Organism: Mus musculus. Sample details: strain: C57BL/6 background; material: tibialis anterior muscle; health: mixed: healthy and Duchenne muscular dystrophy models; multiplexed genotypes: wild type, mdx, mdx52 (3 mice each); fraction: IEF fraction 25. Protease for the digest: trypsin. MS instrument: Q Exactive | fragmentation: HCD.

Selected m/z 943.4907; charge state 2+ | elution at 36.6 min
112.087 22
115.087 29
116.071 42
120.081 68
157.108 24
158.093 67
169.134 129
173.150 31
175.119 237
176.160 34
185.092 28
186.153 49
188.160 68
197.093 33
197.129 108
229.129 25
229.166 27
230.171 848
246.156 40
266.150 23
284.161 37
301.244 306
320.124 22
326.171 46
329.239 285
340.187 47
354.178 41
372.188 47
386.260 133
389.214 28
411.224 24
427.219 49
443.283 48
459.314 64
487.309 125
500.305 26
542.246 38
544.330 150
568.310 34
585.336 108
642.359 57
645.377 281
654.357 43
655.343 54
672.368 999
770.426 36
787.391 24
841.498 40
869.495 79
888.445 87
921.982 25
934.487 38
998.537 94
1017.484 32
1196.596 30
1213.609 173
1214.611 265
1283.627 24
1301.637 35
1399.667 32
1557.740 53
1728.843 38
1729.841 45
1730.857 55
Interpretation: (+229.16)-VGTGEPVETDSPVE(+14.02)AR (prob. 90%)
Mods: a TMT 6/10/11-plex tag on the N-terminus and methylation on E14
Elemental formula: C77[13C]4H133N20[15N]O30
Theoretical neutral mass: 1884.9632 Da
Mass error: +1.9 ppm
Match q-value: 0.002
Source protein: Titin (Ttn, A2ASS6)
Residues: 14959-14974
Organism: Mus musculus
Fragment matches: 112.09 is immonium R-NH3, 157.11 is y1-H2O+, 158.09 is y1-NH3+, 169.13 is PV-CO internal, 175.12 is y1+, 185.09 is SP internal, 197.13 is PV internal, 229.13 is y2-NH3+, 230.17 is tag ion, 246.16 is y2+, 266.15 is SPV-H2O internal, 284.16 is SPV internal, 301.24 is a1+, 326.17 is EPV internal, 329.24 is b1+, 340.19 is PVE(+14.02) internal, 372.19 is y3-NH3+, 386.26 is b2+, 389.21 is y3+, 411.22 is PVE(+14.02)A internal, 427.22 is PVET internal, 459.31 is a3+, 487.31 is b3+, 542.25 is PVETD internal, 544.33 is b4+, 568.31 is y5-NH3+, 585.34 is y5+, 654.36 is y6-H2O+, 655.34 is y6-NH3+, 672.37 is y6+, 770.43 is b6+, 787.39 is y7+, 841.50 is a7+, 869.50 is b7+, 888.45 is y8+, 934.49 is parent-H2O++, 998.54 is b8+, 1017.48 is y9+, 1196.60 is b10-H2O+, 1213.61 is y11+, 1214.61 is b10+, 1283.63 is b11-H2O+, 1301.64 is b11+, 1399.67 is y13+, 1557.74 is y15+